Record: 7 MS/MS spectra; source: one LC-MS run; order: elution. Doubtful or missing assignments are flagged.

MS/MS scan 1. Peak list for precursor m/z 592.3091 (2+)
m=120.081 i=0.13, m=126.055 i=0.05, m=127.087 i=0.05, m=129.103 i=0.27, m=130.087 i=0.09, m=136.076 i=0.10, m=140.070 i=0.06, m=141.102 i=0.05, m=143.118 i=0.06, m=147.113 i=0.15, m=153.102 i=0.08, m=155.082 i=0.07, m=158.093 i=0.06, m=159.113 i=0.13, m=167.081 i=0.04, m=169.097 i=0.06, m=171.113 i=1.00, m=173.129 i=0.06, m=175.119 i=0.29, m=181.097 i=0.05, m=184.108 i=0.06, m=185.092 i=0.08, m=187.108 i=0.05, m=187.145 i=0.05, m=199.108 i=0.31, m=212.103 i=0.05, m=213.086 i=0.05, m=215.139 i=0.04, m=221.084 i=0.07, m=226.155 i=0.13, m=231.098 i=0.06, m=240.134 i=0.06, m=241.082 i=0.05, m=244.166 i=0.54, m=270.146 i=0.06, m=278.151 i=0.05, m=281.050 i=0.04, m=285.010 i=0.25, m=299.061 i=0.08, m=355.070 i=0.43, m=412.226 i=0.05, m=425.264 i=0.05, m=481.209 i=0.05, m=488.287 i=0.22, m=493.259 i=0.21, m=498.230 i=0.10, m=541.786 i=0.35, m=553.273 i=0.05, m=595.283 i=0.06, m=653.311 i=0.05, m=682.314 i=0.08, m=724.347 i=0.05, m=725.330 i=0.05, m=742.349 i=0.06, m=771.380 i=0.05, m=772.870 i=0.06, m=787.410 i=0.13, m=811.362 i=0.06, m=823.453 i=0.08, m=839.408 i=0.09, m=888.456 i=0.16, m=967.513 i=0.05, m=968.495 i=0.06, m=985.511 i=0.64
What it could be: {"TPPTGNQPFPK": "confident, 99%"}
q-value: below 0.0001
Measured neutral mass: 1182.604 Da
Termini: one end was not made by the enzyme
Residues the ladder does not order: G5-Q7, P8-F9
Identified fragments:
m=120.081 i=0.13 "imm F", m=126.055 i=0.05 "unassigned", m=127.087 i=0.05 "unassigned", m=129.103 i=0.27 "y1-H2O", m=130.087 i=0.09 "y1-NH3", m=136.076 i=0.10 "unassigned", m=140.070 i=0.06 "unassigned", m=141.102 i=0.05 "unassigned", m=143.118 i=0.06 "unassigned", m=147.113 i=0.15 "y1", m=153.102 i=0.08 "unassigned", m=155.082 i=0.07 "unassigned", m=158.093 i=0.06 "unassigned", m=159.113 i=0.13 "unassigned", m=167.081 i=0.04 "unassigned", m=169.097 i=0.06 "unassigned", m=171.113 i=1.00 "a2", m=173.129 i=0.06 "unassigned", m=175.119 i=0.29 "unassigned", m=181.097 i=0.05 "b2-H2O", m=184.108 i=0.06 "unassigned", m=185.092 i=0.08 "unassigned", m=187.108 i=0.05 "unassigned", m=187.145 i=0.05 "unassigned", m=199.108 i=0.31 "b2", m=212.103 i=0.05 "unassigned", m=213.086 i=0.05 "unassigned", m=215.139 i=0.04 "unassigned", m=221.084 i=0.07 "unassigned", m=226.155 i=0.13 "y2-H2O", m=231.098 i=0.06 "unassigned", m=240.134 i=0.06 "unassigned", m=241.082 i=0.05 "unassigned", m=244.166 i=0.54 "y2", m=270.146 i=0.06 "unassigned", m=278.151 i=0.05 "b3-H2O", m=281.050 i=0.04 "unassigned", m=285.010 i=0.25 "unassigned", m=299.061 i=0.08 "unassigned", m=355.070 i=0.43 "unassigned", m=412.226 i=0.05 "unassigned", m=425.264 i=0.05 "unassigned", m=481.209 i=0.05 "unassigned", m=488.287 i=0.22 "y4", m=493.259 i=0.21 "y9++", m=498.230 i=0.10 "int PTGNQ", m=541.786 i=0.35 "y10++", m=553.273 i=0.05 "unassigned", m=595.283 i=0.06 "int PPTGNQ", m=653.311 i=0.05 "unassigned", m=682.314 i=0.08 "unassigned", m=724.347 i=0.05 "unassigned", m=725.330 i=0.05 "unassigned", m=742.349 i=0.06 "unassigned", m=771.380 i=0.05 "unassigned", m=772.870 i=0.06 "unassigned", m=787.410 i=0.13 "y7", m=811.362 i=0.06 "unassigned", m=823.453 i=0.08 "unassigned", m=839.408 i=0.09 "unassigned", m=888.456 i=0.16 "y8", m=967.513 i=0.05 "unassigned", m=968.495 i=0.06 "unassigned", m=985.511 i=0.64 "y9"

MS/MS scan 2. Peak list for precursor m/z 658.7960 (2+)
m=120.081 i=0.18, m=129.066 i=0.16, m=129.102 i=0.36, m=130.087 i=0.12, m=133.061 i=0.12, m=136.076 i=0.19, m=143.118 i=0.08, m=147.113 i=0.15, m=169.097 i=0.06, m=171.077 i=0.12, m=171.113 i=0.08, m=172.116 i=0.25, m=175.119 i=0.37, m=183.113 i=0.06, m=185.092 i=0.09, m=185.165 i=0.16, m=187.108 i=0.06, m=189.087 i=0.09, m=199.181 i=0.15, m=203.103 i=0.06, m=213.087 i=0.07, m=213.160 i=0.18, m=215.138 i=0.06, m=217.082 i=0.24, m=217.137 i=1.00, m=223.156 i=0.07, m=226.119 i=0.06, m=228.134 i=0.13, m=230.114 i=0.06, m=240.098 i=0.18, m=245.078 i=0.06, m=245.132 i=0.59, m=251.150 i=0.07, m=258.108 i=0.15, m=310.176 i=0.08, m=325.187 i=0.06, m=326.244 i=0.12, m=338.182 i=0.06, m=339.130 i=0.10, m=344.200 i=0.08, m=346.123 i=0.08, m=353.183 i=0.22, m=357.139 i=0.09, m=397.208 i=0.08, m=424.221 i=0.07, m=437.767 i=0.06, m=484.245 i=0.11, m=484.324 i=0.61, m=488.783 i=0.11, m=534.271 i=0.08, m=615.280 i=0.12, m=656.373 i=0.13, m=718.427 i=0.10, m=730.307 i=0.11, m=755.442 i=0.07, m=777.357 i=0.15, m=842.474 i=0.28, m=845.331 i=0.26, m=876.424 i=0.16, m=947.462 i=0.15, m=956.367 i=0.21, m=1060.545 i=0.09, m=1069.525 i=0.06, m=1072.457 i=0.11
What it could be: {"MLVQN(+0.98)DMSSYK": "confident, 99%"}
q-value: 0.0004
Species: Mus musculus
Measured neutral mass: 1315.577 Da
Residues the ladder does not order: M1-L2
Identified fragments:
m=120.081 i=0.18 "unassigned", m=129.066 i=0.16 "unassigned", m=129.102 i=0.36 "y1-H2O", m=130.087 i=0.12 "y1-NH3", m=133.061 i=0.12 "unassigned", m=136.076 i=0.19 "imm Y", m=143.118 i=0.08 "unassigned", m=147.113 i=0.15 "y1", m=169.097 i=0.06 "unassigned", m=171.077 i=0.12 "unassigned", m=171.113 i=0.08 "unassigned", m=172.116 i=0.25 "unassigned", m=175.119 i=0.37 "unassigned", m=183.113 i=0.06 "unassigned", m=185.092 i=0.09 "unassigned", m=185.165 i=0.16 "unassigned", m=187.108 i=0.06 "unassigned", m=189.087 i=0.09 "unassigned", m=199.181 i=0.15 "unassigned", m=203.103 i=0.06 "unassigned", m=213.087 i=0.07 "unassigned", m=213.160 i=0.18 "unassigned", m=215.138 i=0.06 "unassigned", m=217.082 i=0.24 "unassigned", m=217.137 i=1.00 "a2", m=223.156 i=0.07 "unassigned", m=226.119 i=0.06 "unassigned", m=228.134 i=0.13 "unassigned", m=230.114 i=0.06 "unassigned", m=240.098 i=0.18 "unassigned", m=245.078 i=0.06 "unassigned", m=245.132 i=0.59 "b2", m=251.150 i=0.07 "unassigned", m=258.108 i=0.15 "unassigned", m=310.176 i=0.08 "y2", m=325.187 i=0.06 "unassigned", m=326.244 i=0.12 "unassigned", m=338.182 i=0.06 "unassigned", m=339.130 i=0.10 "unassigned", m=344.200 i=0.08 "b3", m=346.123 i=0.08 "unassigned", m=353.183 i=0.22 "unassigned", m=357.139 i=0.09 "unassigned", m=397.208 i=0.08 "y3", m=424.221 i=0.07 "unassigned", m=437.767 i=0.06 "unassigned", m=484.245 i=0.11 "y4", m=484.324 i=0.61 "unassigned", m=488.783 i=0.11 "unassigned", m=534.271 i=0.08 "unassigned", m=615.280 i=0.12 "y5", m=656.373 i=0.13 "unassigned", m=718.427 i=0.10 "unassigned", m=730.307 i=0.11 "y6", m=755.442 i=0.07 "unassigned", m=777.357 i=0.15 "unassigned", m=842.474 i=0.28 "unassigned", m=845.331 i=0.26 "y7", m=876.424 i=0.16 "unassigned", m=947.462 i=0.15 "unassigned", m=956.367 i=0.21 "y8-NH3", m=1060.545 i=0.09 "unassigned", m=1069.525 i=0.06 "unassigned", m=1072.457 i=0.11 "y9"

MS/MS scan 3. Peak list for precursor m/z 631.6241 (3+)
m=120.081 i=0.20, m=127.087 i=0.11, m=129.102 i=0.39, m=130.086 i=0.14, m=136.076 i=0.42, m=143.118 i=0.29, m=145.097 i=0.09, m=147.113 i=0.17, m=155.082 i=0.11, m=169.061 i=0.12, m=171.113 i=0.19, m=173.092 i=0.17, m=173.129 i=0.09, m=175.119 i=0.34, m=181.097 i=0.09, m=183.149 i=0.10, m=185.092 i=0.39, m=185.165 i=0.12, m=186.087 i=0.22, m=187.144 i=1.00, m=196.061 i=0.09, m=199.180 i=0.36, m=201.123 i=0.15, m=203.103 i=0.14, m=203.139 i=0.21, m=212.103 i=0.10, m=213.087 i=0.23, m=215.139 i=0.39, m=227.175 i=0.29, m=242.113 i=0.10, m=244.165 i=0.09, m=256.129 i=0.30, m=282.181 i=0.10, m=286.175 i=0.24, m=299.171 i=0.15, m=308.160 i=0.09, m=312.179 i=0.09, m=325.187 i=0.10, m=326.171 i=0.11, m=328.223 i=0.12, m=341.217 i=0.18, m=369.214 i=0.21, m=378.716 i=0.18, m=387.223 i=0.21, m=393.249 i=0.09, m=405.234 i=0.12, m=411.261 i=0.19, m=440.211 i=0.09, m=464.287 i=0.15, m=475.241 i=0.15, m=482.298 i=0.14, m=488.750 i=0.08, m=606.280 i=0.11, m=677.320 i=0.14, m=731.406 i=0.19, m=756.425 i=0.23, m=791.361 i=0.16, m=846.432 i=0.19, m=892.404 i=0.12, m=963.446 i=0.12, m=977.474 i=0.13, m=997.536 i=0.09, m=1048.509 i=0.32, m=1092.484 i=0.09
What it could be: {"DPINPTYEATNAMYHR": "confident, 99%"}
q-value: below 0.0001
Species: Mus musculus
Measured neutral mass: 1891.850 Da
Termini: one end was not made by the enzyme
Residues the ladder does not order: D1-P2, P5-Y7
Identified fragments:
m=120.081 i=0.20 "unassigned", m=127.087 i=0.11 "unassigned", m=129.102 i=0.39 "unassigned", m=130.086 i=0.14 "unassigned", m=136.076 i=0.42 "imm Y", m=143.118 i=0.29 "unassigned", m=145.097 i=0.09 "unassigned", m=147.113 i=0.17 "unassigned", m=155.082 i=0.11 "unassigned", m=169.061 i=0.12 "unassigned", m=171.113 i=0.19 "unassigned", m=173.092 i=0.17 "unassigned", m=173.129 i=0.09 "unassigned", m=175.119 i=0.34 "y1", m=181.097 i=0.09 "unassigned", m=183.149 i=0.10 "unassigned", m=185.092 i=0.39 "a2", m=185.165 i=0.12 "unassigned", m=186.087 i=0.22 "unassigned", m=187.144 i=1.00 "unassigned", m=196.061 i=0.09 "unassigned", m=199.180 i=0.36 "unassigned", m=201.123 i=0.15 "unassigned", m=203.103 i=0.14 "unassigned", m=203.139 i=0.21 "unassigned", m=212.103 i=0.10 "unassigned", m=213.087 i=0.23 "b2", m=215.139 i=0.39 "unassigned", m=227.175 i=0.29 "unassigned", m=242.113 i=0.10 "unassigned", m=244.165 i=0.09 "unassigned", m=256.129 i=0.30 "unassigned", m=282.181 i=0.10 "unassigned", m=286.175 i=0.24 "unassigned", m=299.171 i=0.15 "unassigned", m=308.160 i=0.09 "b3-H2O", m=312.179 i=0.09 "y2", m=325.187 i=0.10 "int PIN", m=326.171 i=0.11 "b3", m=328.223 i=0.12 "unassigned", m=341.217 i=0.18 "unassigned", m=369.214 i=0.21 "unassigned", m=378.716 i=0.18 "unassigned", m=387.223 i=0.21 "unassigned", m=393.249 i=0.09 "unassigned", m=405.234 i=0.12 "unassigned", m=411.261 i=0.19 "unassigned", m=440.211 i=0.09 "b4", m=464.287 i=0.15 "unassigned", m=475.241 i=0.15 "y3", m=482.298 i=0.14 "unassigned", m=488.750 i=0.08 "unassigned", m=606.280 i=0.11 "y4", m=677.320 i=0.14 "y5", m=731.406 i=0.19 "unassigned", m=756.425 i=0.23 "unassigned", m=791.361 i=0.16 "y6", m=846.432 i=0.19 "unassigned", m=892.404 i=0.12 "y7", m=963.446 i=0.12 "y8", m=977.474 i=0.13 "unassigned", m=997.536 i=0.09 "unassigned", m=1048.509 i=0.32 "unassigned", m=1092.484 i=0.09 "y9"

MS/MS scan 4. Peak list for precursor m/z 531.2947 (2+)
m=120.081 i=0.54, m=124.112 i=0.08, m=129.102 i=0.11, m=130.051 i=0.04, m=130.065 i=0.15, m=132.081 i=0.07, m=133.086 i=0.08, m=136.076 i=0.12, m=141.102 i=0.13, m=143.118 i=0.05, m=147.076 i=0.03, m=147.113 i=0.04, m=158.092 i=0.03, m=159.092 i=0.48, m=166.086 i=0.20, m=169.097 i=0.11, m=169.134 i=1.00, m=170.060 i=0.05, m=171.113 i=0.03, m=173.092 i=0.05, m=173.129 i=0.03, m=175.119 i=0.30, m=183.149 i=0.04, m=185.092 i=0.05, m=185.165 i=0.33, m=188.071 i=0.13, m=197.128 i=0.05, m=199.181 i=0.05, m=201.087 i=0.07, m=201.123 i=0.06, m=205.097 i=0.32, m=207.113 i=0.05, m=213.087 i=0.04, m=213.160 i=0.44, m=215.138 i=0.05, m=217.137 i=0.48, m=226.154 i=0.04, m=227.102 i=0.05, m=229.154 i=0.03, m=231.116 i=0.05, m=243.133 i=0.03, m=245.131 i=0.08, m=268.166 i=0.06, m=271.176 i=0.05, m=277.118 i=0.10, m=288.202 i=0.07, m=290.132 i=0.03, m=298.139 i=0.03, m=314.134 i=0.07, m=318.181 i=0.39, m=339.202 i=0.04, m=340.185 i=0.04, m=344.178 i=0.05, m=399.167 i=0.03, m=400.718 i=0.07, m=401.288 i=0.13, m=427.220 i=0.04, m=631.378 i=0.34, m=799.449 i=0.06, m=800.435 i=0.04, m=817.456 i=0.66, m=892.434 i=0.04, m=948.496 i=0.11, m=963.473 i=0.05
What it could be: {"LMWTELIR": "confident, 99%"}
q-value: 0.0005
Species: Mus musculus
Measured neutral mass: 1060.575 Da
Termini: one end was not made by the enzyme
Residues the ladder does not order: T4-E5
Identified fragments:
m=120.081 i=0.54 "unassigned", m=124.112 i=0.08 "unassigned", m=129.102 i=0.11 "unassigned", m=130.051 i=0.04 "unassigned", m=130.065 i=0.15 "unassigned", m=132.081 i=0.07 "unassigned", m=133.086 i=0.08 "unassigned", m=136.076 i=0.12 "unassigned", m=141.102 i=0.13 "unassigned", m=143.118 i=0.05 "unassigned", m=147.076 i=0.03 "unassigned", m=147.113 i=0.04 "unassigned", m=158.092 i=0.03 "y1-NH3", m=159.092 i=0.48 "imm W", m=166.086 i=0.20 "unassigned", m=169.097 i=0.11 "unassigned", m=169.134 i=1.00 "unassigned", m=170.060 i=0.05 "unassigned", m=171.113 i=0.03 "unassigned", m=173.092 i=0.05 "unassigned", m=173.129 i=0.03 "unassigned", m=175.119 i=0.30 "y1", m=183.149 i=0.04 "unassigned", m=185.092 i=0.05 "unassigned", m=185.165 i=0.33 "unassigned", m=188.071 i=0.13 "unassigned", m=197.128 i=0.05 "unassigned", m=199.181 i=0.05 "unassigned", m=201.087 i=0.07 "unassigned", m=201.123 i=0.06 "unassigned", m=205.097 i=0.32 "unassigned", m=207.113 i=0.05 "unassigned", m=213.087 i=0.04 "unassigned", m=213.160 i=0.44 "unassigned", m=215.138 i=0.05 "unassigned", m=217.137 i=0.48 "a2", m=226.154 i=0.04 "unassigned", m=227.102 i=0.05 "unassigned", m=229.154 i=0.03 "unassigned", m=231.116 i=0.05 "unassigned", m=243.133 i=0.03 "unassigned", m=245.131 i=0.08 "b2", m=268.166 i=0.06 "unassigned", m=271.176 i=0.05 "y2-NH3", m=277.118 i=0.10 "unassigned", m=288.202 i=0.07 "y2", m=290.132 i=0.03 "unassigned", m=298.139 i=0.03 "unassigned", m=314.134 i=0.07 "unassigned", m=318.181 i=0.39 "unassigned", m=339.202 i=0.04 "unassigned", m=340.185 i=0.04 "unassigned", m=344.178 i=0.05 "unassigned", m=399.167 i=0.03 "unassigned", m=400.718 i=0.07 "y6-NH3++", m=401.288 i=0.13 "y3", m=427.220 i=0.04 "unassigned", m=631.378 i=0.34 "y5", m=799.449 i=0.06 "y6-H2O", m=800.435 i=0.04 "y6-NH3", m=817.456 i=0.66 "y6", m=892.434 i=0.04 "unassigned", m=948.496 i=0.11 "y7", m=963.473 i=0.05 "unassigned"

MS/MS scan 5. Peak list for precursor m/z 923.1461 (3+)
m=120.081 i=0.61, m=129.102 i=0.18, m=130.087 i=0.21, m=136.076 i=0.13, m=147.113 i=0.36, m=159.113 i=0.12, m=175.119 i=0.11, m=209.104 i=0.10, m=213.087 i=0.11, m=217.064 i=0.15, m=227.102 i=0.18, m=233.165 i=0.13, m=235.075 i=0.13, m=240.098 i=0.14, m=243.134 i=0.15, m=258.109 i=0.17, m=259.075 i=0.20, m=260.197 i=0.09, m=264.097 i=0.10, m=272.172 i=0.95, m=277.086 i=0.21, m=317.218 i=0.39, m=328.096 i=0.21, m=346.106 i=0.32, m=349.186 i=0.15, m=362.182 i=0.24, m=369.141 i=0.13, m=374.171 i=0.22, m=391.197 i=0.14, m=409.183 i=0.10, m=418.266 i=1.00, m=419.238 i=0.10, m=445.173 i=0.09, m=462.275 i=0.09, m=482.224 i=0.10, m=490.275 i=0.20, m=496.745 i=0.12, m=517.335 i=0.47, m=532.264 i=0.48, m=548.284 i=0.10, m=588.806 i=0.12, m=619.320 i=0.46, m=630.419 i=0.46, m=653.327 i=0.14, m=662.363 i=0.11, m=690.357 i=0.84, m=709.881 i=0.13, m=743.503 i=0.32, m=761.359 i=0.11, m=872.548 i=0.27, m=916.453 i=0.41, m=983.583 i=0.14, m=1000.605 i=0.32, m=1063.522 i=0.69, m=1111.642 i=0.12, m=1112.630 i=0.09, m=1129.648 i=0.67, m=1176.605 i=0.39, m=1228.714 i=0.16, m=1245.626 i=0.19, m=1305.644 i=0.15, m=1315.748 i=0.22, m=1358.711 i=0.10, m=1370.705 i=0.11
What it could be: {"APIHAEAPEFIEM(+15.99)SVEQEILVTGIK": "confident, 99%"}
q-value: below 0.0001
Species: Mus musculus
Measured neutral mass: 2766.416 Da
Termini: one end was not made by the enzyme
Residues the ladder does not order: A1-H4, P8-E9
Identified fragments:
m=120.081 i=0.61 "imm F", m=129.102 i=0.18 "y1-H2O", m=130.087 i=0.21 "y1-NH3", m=136.076 i=0.13 "unassigned", m=147.113 i=0.36 "y1", m=159.113 i=0.12 "y3++", m=175.119 i=0.11 "unassigned", m=209.104 i=0.10 "int HA", m=213.087 i=0.11 "unassigned", m=217.064 i=0.15 "int M(+15.99)S-H2O", m=227.102 i=0.18 "int PE", m=233.165 i=0.13 "unassigned", m=235.075 i=0.13 "int M(+15.99)S", m=240.098 i=0.14 "int EQ-H2O", m=243.134 i=0.15 "int IE", m=258.109 i=0.17 "int EQ", m=259.075 i=0.20 "int EM(+15.99)-H2O", m=260.197 i=0.09 "y2", m=264.097 i=0.10 "unassigned", m=272.172 i=0.95 "unassigned", m=277.086 i=0.21 "int EM(+15.99)", m=317.218 i=0.39 "y3", m=328.096 i=0.21 "unassigned", m=346.106 i=0.32 "unassigned", m=349.186 i=0.15 "unassigned", m=362.182 i=0.24 "unassigned", m=369.141 i=0.13 "unassigned", m=374.171 i=0.22 "int PEF", m=391.197 i=0.14 "unassigned", m=409.183 i=0.10 "int HAEA", m=418.266 i=1.00 "y4", m=419.238 i=0.10 "b4", m=445.173 i=0.09 "unassigned", m=462.275 i=0.09 "unassigned", m=482.224 i=0.10 "unassigned", m=490.275 i=0.20 "b5", m=496.745 i=0.12 "unassigned", m=517.335 i=0.47 "y5", m=532.264 i=0.48 "b10++", m=548.284 i=0.10 "int PIHAE", m=588.806 i=0.12 "b11++", m=619.320 i=0.46 "b6", m=630.419 i=0.46 "y6", m=653.327 i=0.14 "b12++", m=662.363 i=0.11 "a7", m=690.357 i=0.84 "b7", m=709.881 i=0.13 "unassigned", m=743.503 i=0.32 "y7", m=761.359 i=0.11 "b14-H2O++", m=872.548 i=0.27 "y8", m=916.453 i=0.41 "b9", m=983.583 i=0.14 "y9-NH3", m=1000.605 i=0.32 "y9", m=1063.522 i=0.69 "b10", m=1111.642 i=0.12 "y10-H2O", m=1112.630 i=0.09 "y10-NH3", m=1129.648 i=0.67 "y10", m=1176.605 i=0.39 "b11", m=1228.714 i=0.16 "y11", m=1245.626 i=0.19 "b23-H2O++", m=1305.644 i=0.15 "b12", m=1315.748 i=0.22 "y12", m=1358.711 i=0.10 "unassigned", m=1370.705 i=0.11 "unassigned"

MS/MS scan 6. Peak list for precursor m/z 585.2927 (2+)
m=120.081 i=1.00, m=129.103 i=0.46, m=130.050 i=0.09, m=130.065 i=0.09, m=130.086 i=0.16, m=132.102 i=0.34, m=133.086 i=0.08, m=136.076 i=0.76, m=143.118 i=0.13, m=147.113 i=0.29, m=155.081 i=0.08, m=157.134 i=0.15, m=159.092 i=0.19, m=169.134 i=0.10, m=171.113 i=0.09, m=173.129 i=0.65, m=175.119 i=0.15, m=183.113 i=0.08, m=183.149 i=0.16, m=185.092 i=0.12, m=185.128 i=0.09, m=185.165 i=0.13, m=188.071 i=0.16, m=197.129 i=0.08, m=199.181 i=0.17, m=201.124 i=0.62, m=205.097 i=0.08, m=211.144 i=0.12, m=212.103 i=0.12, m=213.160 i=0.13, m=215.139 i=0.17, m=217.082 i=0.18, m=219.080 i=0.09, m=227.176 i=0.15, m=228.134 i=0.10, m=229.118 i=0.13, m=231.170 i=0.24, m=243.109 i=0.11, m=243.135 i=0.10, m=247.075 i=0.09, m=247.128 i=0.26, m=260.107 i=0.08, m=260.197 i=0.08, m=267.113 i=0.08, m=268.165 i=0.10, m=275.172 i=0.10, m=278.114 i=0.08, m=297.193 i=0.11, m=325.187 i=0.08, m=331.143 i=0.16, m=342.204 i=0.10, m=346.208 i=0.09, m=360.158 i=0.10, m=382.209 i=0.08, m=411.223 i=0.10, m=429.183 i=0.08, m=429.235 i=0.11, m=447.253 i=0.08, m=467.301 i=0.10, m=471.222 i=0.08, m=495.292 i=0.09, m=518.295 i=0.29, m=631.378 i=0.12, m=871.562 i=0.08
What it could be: {"SLIDMYSEVL": "confident, 99%"}
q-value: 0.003
Measured neutral mass: 1168.571 Da
Termini: one end was not made by the enzyme
Residues the ladder does not order: S1-L2, I3-D4, M5-E8
Identified fragments:
m=120.081 i=1.00 "unassigned", m=129.103 i=0.46 "unassigned", m=130.050 i=0.09 "unassigned", m=130.065 i=0.09 "unassigned", m=130.086 i=0.16 "unassigned", m=132.102 i=0.34 "y1", m=133.086 i=0.08 "unassigned", m=136.076 i=0.76 "imm Y", m=143.118 i=0.13 "unassigned", m=147.113 i=0.29 "unassigned", m=155.081 i=0.08 "unassigned", m=157.134 i=0.15 "unassigned", m=159.092 i=0.19 "unassigned", m=169.134 i=0.10 "unassigned", m=171.113 i=0.09 "unassigned", m=173.129 i=0.65 "a2", m=175.119 i=0.15 "unassigned", m=183.113 i=0.08 "b2-H2O", m=183.149 i=0.16 "unassigned", m=185.092 i=0.12 "unassigned", m=185.128 i=0.09 "unassigned", m=185.165 i=0.13 "unassigned", m=188.071 i=0.16 "unassigned", m=197.129 i=0.08 "unassigned", m=199.181 i=0.17 "unassigned", m=201.124 i=0.62 "b2", m=205.097 i=0.08 "unassigned", m=211.144 i=0.12 "unassigned", m=212.103 i=0.12 "unassigned", m=213.160 i=0.13 "y2-H2O", m=215.139 i=0.17 "unassigned", m=217.082 i=0.18 "unassigned", m=219.080 i=0.09 "unassigned", m=227.176 i=0.15 "unassigned", m=228.134 i=0.10 "unassigned", m=229.118 i=0.13 "unassigned", m=231.170 i=0.24 "y2", m=243.109 i=0.11 "unassigned", m=243.135 i=0.10 "unassigned", m=247.075 i=0.09 "unassigned", m=247.128 i=0.26 "unassigned", m=260.107 i=0.08 "unassigned", m=260.197 i=0.08 "unassigned", m=267.113 i=0.08 "unassigned", m=268.165 i=0.10 "unassigned", m=275.172 i=0.10 "unassigned", m=278.114 i=0.08 "unassigned", m=297.193 i=0.11 "unassigned", m=325.187 i=0.08 "unassigned", m=331.143 i=0.16 "unassigned", m=342.204 i=0.10 "y3-H2O", m=346.208 i=0.09 "unassigned", m=360.158 i=0.10 "int IDM", m=382.209 i=0.08 "unassigned", m=411.223 i=0.10 "b4-H2O", m=429.183 i=0.08 "unassigned", m=429.235 i=0.11 "b4", m=447.253 i=0.08 "unassigned", m=467.301 i=0.10 "unassigned", m=471.222 i=0.08 "unassigned", m=495.292 i=0.09 "unassigned", m=518.295 i=0.29 "unassigned", m=631.378 i=0.12 "unassigned", m=871.562 i=0.08 "unassigned"

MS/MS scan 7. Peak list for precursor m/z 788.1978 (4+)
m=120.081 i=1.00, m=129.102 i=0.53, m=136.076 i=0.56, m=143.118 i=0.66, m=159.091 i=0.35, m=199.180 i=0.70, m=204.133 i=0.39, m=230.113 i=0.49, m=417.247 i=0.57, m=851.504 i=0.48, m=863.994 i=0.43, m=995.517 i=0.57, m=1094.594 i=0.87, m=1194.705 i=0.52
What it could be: {"AVLSKEYGFVLLTGAASFVMVLHLAINVGK as its M+2 isotope": "tentative, 60%"}
Measured neutral mass: 3148.762 Da (M+2 peak)
Identified fragments:
m=120.081 i=1.00 "imm F", m=129.102 i=0.53 "y1-H2O", m=136.076 i=0.56 "imm Y", m=143.118 i=0.66 "a2", m=159.091 i=0.35 "unassigned", m=199.180 i=0.70 "unassigned", m=204.133 i=0.39 "y2", m=230.113 i=0.49 "int TGA", m=417.247 i=0.57 "y4", m=851.504 i=0.48 "y8", m=863.994 i=0.43 "y17++", m=995.517 i=0.57 "b9", m=1094.594 i=0.87 "b10", m=1194.705 i=0.52 "y11"

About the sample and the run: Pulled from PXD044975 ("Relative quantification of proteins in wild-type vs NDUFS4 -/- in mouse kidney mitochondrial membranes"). Sample organism: Mus musculus. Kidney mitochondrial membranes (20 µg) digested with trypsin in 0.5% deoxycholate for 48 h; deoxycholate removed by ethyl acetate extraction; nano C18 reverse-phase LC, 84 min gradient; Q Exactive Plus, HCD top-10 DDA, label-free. Recorded for this sample: material: kidney mitochondrial membranes; genotype: wild type; health: healthy; time: age 4-5 weeks. Digestion: trypsin. The fragments were produced by HCD.